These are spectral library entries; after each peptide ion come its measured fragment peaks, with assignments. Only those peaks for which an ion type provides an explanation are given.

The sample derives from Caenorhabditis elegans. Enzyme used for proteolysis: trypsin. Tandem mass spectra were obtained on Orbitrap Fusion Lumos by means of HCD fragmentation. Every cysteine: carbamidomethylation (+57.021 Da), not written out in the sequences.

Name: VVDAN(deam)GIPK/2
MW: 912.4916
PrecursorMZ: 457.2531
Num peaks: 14
129.103 14 y1-H2O
130.087 4 y1-NH3
147.113 13 y1
171.150 84 a2
199.145 22 b2
226.156 15 y2-H2O
244.166 100 y2
314.172 7 b3
359.120 10 DAN(deam)G internal
414.273 15 y4
529.299 15 y5
600.335 19 y6
715.365 72 y7
814.430 16 y8
Estimated confidence: 99%

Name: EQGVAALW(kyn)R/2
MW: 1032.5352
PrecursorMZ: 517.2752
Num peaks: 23
175.120 8 y1
228.135 2 GVA internal
240.099 22 b2-H2O
241.083 4 b2-NH3
258.110 5 b2
297.121 24 b3-H2O
299.174 1 GVAA internal
304.168 1 LW(kyn) internal
315.132 4 b3
348.168 6 y2-NH3
365.195 8 y2
396.190 12 b4-H2O
461.252 2 y3-NH3
467.227 7 b5-H2O
478.279 17 y3
538.266 1 b6-H2O
549.317 36 y4
603.327 1 y5-NH3
620.353 100 y5
719.421 10 y6
759.418 2 y7-NH3
776.443 73 y7
887.474 4 y8-NH3
Estimated confidence: 90%